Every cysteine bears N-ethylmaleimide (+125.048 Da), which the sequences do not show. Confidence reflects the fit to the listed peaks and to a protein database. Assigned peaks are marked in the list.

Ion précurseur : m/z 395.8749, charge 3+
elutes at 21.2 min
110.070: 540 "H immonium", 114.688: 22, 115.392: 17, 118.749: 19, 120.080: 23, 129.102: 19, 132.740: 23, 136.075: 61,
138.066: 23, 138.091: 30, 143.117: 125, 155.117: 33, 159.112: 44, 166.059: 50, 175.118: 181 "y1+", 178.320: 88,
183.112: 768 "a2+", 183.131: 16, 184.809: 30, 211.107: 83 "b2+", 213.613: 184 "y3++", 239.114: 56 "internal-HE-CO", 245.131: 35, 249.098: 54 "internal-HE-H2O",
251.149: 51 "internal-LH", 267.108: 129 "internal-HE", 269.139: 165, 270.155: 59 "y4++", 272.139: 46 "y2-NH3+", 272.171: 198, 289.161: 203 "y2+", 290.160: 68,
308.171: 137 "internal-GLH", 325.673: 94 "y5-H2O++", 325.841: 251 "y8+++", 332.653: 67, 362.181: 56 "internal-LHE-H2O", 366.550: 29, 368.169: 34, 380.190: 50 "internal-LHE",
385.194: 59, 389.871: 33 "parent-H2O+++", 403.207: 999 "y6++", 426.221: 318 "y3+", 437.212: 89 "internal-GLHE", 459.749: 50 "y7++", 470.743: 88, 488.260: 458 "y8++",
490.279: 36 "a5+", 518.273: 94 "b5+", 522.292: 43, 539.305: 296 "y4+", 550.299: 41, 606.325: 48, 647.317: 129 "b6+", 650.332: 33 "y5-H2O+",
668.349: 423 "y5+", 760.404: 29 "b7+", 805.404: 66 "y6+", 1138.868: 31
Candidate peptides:
1. [-18.0106]-EVGLHEIHNR (prob. 75%)

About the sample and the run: The study's record names Yarrowia lipolytica and Rhodotorula toruloides. The sample: strain: IFO0880; material: cells; method: label-free data-dependent acquisition, Orbitrap Fusion Lumos. Digest: trypsin. Fragmentation | HCD.